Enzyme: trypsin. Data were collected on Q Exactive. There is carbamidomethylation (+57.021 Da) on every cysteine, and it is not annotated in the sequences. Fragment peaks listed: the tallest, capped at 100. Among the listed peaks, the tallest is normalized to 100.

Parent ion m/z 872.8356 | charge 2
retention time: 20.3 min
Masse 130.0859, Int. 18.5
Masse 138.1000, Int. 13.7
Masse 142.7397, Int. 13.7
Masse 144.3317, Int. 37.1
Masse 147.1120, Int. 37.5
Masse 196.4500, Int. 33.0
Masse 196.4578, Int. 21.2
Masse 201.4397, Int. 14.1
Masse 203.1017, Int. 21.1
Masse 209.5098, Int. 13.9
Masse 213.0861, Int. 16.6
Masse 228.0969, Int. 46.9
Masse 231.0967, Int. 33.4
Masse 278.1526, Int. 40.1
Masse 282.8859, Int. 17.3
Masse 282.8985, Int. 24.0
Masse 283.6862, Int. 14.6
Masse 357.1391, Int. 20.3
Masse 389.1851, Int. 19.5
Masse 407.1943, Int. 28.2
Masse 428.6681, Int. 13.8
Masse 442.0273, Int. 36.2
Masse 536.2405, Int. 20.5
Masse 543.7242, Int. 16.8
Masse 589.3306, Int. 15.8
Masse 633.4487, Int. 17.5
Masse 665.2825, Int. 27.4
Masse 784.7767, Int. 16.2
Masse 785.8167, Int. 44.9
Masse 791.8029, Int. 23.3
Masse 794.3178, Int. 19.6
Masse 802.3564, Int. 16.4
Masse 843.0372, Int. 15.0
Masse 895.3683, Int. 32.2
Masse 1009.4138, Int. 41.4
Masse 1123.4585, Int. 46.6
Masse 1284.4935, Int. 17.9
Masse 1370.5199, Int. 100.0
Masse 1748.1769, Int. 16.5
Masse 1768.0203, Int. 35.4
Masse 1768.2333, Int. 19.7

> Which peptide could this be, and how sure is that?
#1 GSTESCNNTEEEEMK (prob. 99%)

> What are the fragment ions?
y1-NH3+ at 130.0859 | y1+ at 147.1120 | internal-TE-CO at 203.1017 | internal-TE-H2O at 213.0861 | b3-H2O+ at 228.0969 | internal-TE at 231.0967 | y2+ at 278.1526 | b4-H2O+ at 357.1391 | y3-H2O+ at 389.1851 | y3+ at 407.1943 | y4+ at 536.2405 | y5+ at 665.2825 | y13-H2O++ at 791.8029 | y6+ at 794.3178 | y7+ at 895.3683 | y8+ at 1009.4138 | y9+ at 1123.4585 | y11+ at 1370.5199

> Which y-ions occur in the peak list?
y1, y2, y3, y4, y5, y6, y7, y8, y9 and y11.

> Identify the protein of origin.
calcium/calmodulin-dependent protein kinase (camk2g2, A0A671XRV2), residues 392 to 406.